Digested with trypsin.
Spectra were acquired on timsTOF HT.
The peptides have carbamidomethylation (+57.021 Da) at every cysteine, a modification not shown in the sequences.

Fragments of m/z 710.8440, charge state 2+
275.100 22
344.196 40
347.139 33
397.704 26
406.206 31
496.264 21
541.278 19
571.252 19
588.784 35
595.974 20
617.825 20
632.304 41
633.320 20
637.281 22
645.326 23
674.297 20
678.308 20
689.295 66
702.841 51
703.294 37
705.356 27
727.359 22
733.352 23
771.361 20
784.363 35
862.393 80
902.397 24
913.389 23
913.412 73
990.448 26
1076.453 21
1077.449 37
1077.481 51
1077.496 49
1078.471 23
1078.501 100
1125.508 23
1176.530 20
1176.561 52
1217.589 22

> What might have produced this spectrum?
MLVSQETPEMQK [firm, 99%]

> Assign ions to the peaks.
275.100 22 unassigned
344.196 40 b3
347.139 33 unassigned
397.704 26 unassigned
406.206 31 y3
496.264 21 unassigned
541.278 19 b5-H2O
571.252 19 unassigned
588.784 35 y10(2+)
595.974 20 unassigned
617.825 20 unassigned
632.304 41 y5
633.320 20 unassigned
637.281 22 unassigned
645.326 23 y11(2+)
674.297 20 unassigned
678.308 20 unassigned
689.295 66 unassigned
702.841 51 unassigned
703.294 37 unassigned
705.356 27 unassigned
727.359 22 unassigned
733.352 23 y6
771.361 20 b7-H2O
784.363 35 unassigned
862.393 80 y7
902.397 24 unassigned
913.389 23 unassigned
913.412 73 unassigned
990.448 26 y8
1076.453 21 unassigned
1077.449 37 unassigned
1077.481 51 y9
1077.496 49 unassigned
1078.471 23 unassigned
1078.501 100 unassigned
1125.508 23 unassigned
1176.530 20 unassigned
1176.561 52 y10
1217.589 22 unassigned

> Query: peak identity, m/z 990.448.
The peak at m/z 990.448 comes from y8, that is, the last 8 residues (QETPEMQK), charge 1+.